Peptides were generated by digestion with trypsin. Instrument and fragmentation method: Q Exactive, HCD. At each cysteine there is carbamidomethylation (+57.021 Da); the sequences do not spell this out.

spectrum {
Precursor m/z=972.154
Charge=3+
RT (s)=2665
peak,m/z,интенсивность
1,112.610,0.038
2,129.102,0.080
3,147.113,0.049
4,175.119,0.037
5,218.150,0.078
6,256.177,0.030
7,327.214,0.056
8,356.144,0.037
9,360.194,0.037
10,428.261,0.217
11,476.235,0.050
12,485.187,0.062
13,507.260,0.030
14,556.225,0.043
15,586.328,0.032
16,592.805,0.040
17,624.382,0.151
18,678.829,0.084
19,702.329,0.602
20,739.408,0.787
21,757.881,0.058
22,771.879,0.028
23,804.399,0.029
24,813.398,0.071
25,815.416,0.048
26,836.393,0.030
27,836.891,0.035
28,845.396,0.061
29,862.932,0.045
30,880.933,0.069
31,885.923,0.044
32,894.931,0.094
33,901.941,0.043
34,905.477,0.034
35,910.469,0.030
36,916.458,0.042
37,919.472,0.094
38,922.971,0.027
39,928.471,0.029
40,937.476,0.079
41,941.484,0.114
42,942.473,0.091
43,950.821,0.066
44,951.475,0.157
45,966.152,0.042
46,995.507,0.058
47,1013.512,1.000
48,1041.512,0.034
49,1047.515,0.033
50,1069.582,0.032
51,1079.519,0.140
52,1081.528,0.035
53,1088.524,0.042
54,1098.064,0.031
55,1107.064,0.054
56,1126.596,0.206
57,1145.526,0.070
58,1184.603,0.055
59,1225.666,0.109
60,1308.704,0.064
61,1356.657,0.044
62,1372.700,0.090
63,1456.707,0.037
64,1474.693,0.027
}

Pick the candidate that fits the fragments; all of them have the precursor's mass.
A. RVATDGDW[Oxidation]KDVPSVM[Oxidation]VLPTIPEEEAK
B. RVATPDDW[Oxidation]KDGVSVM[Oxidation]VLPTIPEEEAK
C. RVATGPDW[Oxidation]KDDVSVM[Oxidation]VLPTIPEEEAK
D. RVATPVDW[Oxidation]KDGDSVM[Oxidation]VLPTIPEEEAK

Best fit: D
In terms of matched b and y ions, the counts are 21 for A, 21 for B, 21 for C and 28 for D.

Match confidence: 90%
Fragment assignments:
ion	m/z
y1-18	129.10
y1	147.11
y2	218.15
b2	256.18
b3	327.21
internal PEE	356.14
internal M[Oxidation]VL	360.19
b4	428.26
y4	476.24
internal PEEE	485.19
y9^2+	507.26
internal PEEEA	556.23
b10^2+	592.81
b6	624.38
b12^2+	678.83
y6	702.33
b7	739.41
b14^2+	771.88
y7	815.42
b15-18^2+	836.39
b15-17^2+	836.89
b15^2+	845.40
b16-18^2+	885.92
b16^2+	894.93
y8	916.46
b8	941.48
b17-18^2+	942.47
precursor-64^3+	950.82
b17^2+	951.48
precursor-18^3+	966.15
y9-18	995.51
y9	1013.51
b19-18^2+	1041.51
b9	1069.58
y19-18^2+	1079.52
y19^2+	1088.52
b20-18^2+	1098.06
b20^2+	1107.06
y10	1126.60
b10	1184.60
y11	1225.67
y12-64	1308.70
b12	1356.66
y12	1372.70